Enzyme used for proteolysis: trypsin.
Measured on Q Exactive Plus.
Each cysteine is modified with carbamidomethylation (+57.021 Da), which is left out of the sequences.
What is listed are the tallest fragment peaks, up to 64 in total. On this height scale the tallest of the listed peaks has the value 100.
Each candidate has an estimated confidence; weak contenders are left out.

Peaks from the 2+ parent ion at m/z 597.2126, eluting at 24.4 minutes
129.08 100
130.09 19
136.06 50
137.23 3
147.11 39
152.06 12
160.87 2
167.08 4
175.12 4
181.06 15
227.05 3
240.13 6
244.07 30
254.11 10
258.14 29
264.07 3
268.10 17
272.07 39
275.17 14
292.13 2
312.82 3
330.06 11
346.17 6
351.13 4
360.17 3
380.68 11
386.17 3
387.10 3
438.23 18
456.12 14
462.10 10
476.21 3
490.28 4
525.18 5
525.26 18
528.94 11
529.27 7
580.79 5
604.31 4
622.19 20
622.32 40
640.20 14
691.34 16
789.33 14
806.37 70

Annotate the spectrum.
y(1)-NH3 (130.09), y(1) (147.11), y(2)-NH3 (258.14), b(2)-H2O (272.07), y(2) (275.17), internal YQ (292.13), y(6)-H3PO4^2 (346.17), b(3)-H2O (387.10), y(3) (438.23), internal PSYQ (476.21), y(4) (525.26), y(5)-H2O (604.31), y(5) (622.32), y(6)-H3PO4 (691.34), y(7)-H3PO4 (806.37)

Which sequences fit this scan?
ECDS(ph)PSYQK
How sure: very high, 99%
Alternatives: none found

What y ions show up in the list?
y1, y2, y3, y4 and y5.